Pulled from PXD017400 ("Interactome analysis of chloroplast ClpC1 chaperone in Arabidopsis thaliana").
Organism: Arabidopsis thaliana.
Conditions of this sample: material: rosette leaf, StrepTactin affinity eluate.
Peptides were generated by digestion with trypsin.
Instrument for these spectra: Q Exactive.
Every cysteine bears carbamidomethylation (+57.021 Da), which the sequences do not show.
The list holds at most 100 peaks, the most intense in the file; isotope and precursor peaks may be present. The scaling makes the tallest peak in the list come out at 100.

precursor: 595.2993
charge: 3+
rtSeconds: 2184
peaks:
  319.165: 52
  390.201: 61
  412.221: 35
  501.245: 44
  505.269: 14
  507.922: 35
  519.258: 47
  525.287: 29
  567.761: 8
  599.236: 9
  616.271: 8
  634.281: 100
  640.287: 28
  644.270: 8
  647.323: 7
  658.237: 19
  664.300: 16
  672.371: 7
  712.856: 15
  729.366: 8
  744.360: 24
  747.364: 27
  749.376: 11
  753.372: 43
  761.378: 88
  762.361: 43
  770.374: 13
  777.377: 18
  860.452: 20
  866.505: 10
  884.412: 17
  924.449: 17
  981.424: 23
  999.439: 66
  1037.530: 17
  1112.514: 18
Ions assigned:
412.221  internal-PDKA
501.245  y5-H2O
519.258  y5
616.271  y6-H2O
634.281  y6
647.323  y12-H2O++
672.371  b6
729.366  y7-H2O
747.364  y7
753.372  b14-NH3++
762.361  y14++
860.452  y8
924.449  b8
981.424  y9-H2O
999.439  y9
1037.530  b9
1112.514  y10
Top hit: FLPDKAIDLIDEAGSR with an aluminium ion in place of three protons (+23.958 Da) (unlocalised) (confidence 0.40)
Observed mass: 1782.876 Da